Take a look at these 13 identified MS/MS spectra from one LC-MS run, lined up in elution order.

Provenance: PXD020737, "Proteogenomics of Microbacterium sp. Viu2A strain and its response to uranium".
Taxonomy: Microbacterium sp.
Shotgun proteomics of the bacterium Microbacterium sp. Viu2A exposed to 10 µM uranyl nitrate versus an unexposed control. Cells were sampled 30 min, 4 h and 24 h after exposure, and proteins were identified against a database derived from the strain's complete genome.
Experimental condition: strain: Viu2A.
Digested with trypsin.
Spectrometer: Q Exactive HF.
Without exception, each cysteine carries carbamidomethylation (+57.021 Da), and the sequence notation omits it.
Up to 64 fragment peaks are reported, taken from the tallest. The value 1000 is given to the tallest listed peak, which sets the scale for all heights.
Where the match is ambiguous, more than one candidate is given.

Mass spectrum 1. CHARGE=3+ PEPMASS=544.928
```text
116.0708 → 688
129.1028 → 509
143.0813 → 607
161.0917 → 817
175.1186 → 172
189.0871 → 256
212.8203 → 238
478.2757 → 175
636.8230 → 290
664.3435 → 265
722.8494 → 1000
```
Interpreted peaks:
- 175.1186: y1
- 478.2757: y4
- 664.3435: y6
- 636.8230: y11^2
- 722.8494: y13^2
- 189.0871: b2
- 161.0917: a2
Best hit: STGDSHREVGEVFGR
Est. probability: 90%
PTMs: none | Formula: C67H105N23O25 | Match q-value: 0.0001

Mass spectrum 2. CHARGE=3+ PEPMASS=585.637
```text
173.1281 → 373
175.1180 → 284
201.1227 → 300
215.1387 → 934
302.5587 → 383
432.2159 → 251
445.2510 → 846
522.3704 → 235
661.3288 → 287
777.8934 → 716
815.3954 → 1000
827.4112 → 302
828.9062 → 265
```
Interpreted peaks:
- 175.1180: y1
- 445.2510: y4
- 661.3288: y6
- 815.3954: y8
- 777.8934: y14^2
- 201.1227: b2
- 827.4112: b7
- 173.1281: a2
Best hit: VTFADRHIGPTDAAQR
Est. probability: 90%
PTMs: none | Formula: C75H119N25O24 | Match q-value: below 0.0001 | Protein match: Glycine dehydrogenase (decarboxylating) (gcvP, A0AAJ5SK22)

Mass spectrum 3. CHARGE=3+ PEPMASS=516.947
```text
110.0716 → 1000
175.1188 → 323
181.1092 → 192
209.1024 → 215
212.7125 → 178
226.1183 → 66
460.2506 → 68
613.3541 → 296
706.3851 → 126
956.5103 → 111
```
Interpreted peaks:
- 175.1188: y1
- 460.2506: y4
- 956.5103: y10
- 613.3541: y12^2
- 706.3851: y14^2
- 209.1024: b2
- 181.1092: a2
- 226.1183: internal PGA
- 110.0716: imm(H)
Best hit: HADLRPGATAVIGDR
Est. probability: 90%
PTMs: none | Formula: C65H109N23O21 | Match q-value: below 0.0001

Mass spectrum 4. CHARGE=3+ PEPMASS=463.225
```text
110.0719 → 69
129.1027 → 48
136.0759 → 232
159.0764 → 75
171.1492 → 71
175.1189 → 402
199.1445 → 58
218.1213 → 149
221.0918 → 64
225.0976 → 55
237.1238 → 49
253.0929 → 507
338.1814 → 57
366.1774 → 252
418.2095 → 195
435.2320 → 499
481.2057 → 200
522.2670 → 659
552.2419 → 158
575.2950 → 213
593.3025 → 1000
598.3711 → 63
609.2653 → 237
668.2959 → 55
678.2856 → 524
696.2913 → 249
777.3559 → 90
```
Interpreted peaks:
- 175.1189: y1
- 338.1814: y2
- 435.2320: y3
- 218.1213: y3^2
- 522.2670: y4
- 593.3025: y5
- 253.0929: b2
- 366.1774: b3
- 481.2057: b4
- 552.2419: b5
- 609.2653: b6
- 696.2913: b7
- 418.2095: y3-NH3
- 575.2950: y5-H2O
- 678.2856: b7-H2O
- 777.3559: b8-H2O
- 225.0976: a2
- 668.2959: a7
- 159.0764: internal AS
- 110.0719: imm(H)
- 136.0759: imm(Y)
Best hit: DHLDAGSVASPYR
Est. probability: 99%
PTMs: none | Formula: C59H90N18O21 | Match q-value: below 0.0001

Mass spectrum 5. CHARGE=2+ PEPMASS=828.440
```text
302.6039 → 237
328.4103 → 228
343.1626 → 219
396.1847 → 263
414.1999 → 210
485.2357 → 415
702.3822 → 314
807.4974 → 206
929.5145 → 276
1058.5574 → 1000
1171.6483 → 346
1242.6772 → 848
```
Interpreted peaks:
- 702.3822: y6
- 929.5145: y8
- 1058.5574: y9
- 1171.6483: y10
- 1242.6772: y11
- 343.1626: b4
- 414.1999: b5
- 485.2357: b6
- 396.1847: b5-H2O
Best hit: AAEAAAIEQVKQAEAR
Est. probability: 90%
PTMs: none | Formula: C69H118N22O25 | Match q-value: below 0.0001

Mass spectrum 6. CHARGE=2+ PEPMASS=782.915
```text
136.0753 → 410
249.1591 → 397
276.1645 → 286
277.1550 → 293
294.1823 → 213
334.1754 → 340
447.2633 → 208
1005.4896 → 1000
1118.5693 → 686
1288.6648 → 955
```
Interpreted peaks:
- 276.1645: y2
- 1005.4896: y8
- 1118.5693: y9
- 1288.6648: y11
- 277.1550: b2
- 334.1754: b3
- 447.2633: b4
- 249.1591: a2
- 136.0753: imm(Y)
Best hit: YLGLLDEEKVETR
Est. probability: 90%
PTMs: none | Formula: C69H113N17O24 | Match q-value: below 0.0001 | Protein match: Type I restriction enzyme HsdR N-terminal domain-containing protein (PWF71_01115, A0AAJ5VBS8)

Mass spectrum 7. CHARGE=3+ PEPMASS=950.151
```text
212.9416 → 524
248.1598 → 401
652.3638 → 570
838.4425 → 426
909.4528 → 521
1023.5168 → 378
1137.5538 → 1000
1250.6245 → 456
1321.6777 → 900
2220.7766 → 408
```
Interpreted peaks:
- 248.1598: y2
- 652.3638: y6
- 838.4425: y8
- 909.4528: y9
- 1023.5168: y10
- 1137.5538: y11
- 1250.6245: y12
- 1321.6777: y13
Best hit: IDKAEQGTITNAEGVALNNAADGYALTK
Est. probability: 90%
PTMs: none | Formula: C121H198N34O45 | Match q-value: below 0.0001

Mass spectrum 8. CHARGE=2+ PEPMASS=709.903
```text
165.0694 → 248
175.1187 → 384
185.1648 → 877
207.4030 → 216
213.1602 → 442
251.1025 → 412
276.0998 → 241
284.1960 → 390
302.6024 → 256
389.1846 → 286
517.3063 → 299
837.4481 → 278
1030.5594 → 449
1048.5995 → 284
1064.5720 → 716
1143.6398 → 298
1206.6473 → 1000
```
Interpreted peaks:
- 175.1187: y1
- 837.4481: y7
- 1064.5720: y10
- 1206.6473: y12
- 213.1602: b2
- 284.1960: b3
- 185.1648: a2
Best hit: VIAAGGLYVLGTER
Est. probability: 90%
PTMs: none | Formula: C64H107N17O19 | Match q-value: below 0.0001 | Protein match: Protein translocase subunit SecA (secA, A0AAJ5V9M0)

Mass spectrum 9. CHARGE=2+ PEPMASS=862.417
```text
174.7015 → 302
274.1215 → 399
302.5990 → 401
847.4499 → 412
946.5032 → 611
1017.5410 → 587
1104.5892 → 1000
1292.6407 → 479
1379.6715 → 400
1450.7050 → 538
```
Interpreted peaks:
- 847.4499: y8
- 946.5032: y9
- 1017.5410: y10
- 1104.5892: y11
- 1292.6407: y13
- 1379.6715: y14
- 1450.7050: y15
- 274.1215: b2
Best hit: LCASGMSAVTMAAQAVR
Est. probability: 90%
PTMs: only the fixed ones | Formula: C69H122N22O23S3 | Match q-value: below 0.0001

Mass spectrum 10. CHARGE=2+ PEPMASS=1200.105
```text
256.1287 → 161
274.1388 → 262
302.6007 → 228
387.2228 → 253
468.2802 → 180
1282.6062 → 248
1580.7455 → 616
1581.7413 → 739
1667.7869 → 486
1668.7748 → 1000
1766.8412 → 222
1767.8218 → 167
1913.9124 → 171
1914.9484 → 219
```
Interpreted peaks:
- 1282.6062: y12
- 1580.7455: y15
- 1667.7869: y16
- 1766.8412: y17
- 1913.9124: y18
- 274.1388: b3
- 387.2228: b4
- 256.1287: b3-H2O
- 468.2802: b5-H2O
- 1581.7413: y15 13C
Best hit: TTALVFVSPSNPTGSVYTAEETK
Est. probability: 90%
PTMs: none | Formula: C106H167N25O38 | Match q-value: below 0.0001

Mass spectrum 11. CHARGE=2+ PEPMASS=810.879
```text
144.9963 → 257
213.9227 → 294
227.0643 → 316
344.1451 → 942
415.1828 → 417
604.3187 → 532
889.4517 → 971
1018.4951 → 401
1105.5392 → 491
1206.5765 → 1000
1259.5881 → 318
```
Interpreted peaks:
- 604.3187: y5
- 889.4517: y8
- 1018.4951: y9
- 1206.5765: y11
- 344.1451: b3
- 415.1828: b4
- 227.0643: b2-H2O
Best hit: (ac)-SDVATSEGLDWATAR
Est. probability: 90%
PTMs: acetylation on the N-terminus | Formula: C68H105N19O27 | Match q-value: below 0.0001

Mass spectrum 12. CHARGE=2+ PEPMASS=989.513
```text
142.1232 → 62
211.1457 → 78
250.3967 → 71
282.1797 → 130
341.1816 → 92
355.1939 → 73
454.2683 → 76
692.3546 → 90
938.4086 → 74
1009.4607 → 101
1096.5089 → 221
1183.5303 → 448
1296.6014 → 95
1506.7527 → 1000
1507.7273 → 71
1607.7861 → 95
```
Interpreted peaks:
- 692.3546: y6
- 938.4086: y8
- 1009.4607: y9
- 1096.5089: y10
- 1183.5303: y11
- 1296.6014: y12
- 1506.7527: y14
- 1607.7861: y15
- 282.1797: b3-H2O
- 454.2683: b5-H2O
- 211.1457: internal PL
Best hit: ISVATPLLSSAMDTVTESR
Est. probability: 90%
PTMs: none | Formula: C83H144N22O31S | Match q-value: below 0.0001 | Protein match: IMP dehydrogenase (guaB, A0ACD4B9H0)

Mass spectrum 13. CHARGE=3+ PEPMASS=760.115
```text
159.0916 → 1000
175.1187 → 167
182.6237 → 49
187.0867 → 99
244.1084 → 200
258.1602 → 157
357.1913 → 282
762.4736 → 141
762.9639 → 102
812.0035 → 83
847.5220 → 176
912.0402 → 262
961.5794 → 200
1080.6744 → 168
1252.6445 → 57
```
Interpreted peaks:
- 175.1187: y1
- 1080.6744: y10
- 762.4736: y14^2
- 812.0035: y15^2
- 847.5220: y16^2
- 912.0402: y17^2
- 961.5794: y18^2
- 357.1913: b3
- 244.1084: internal GW
- 159.0916: imm(W)
Best hit: LGWVEAVSISRPLVAEIVALR
Est. probability: 90%
PTMs: none | Formula: C105H176N28O28 | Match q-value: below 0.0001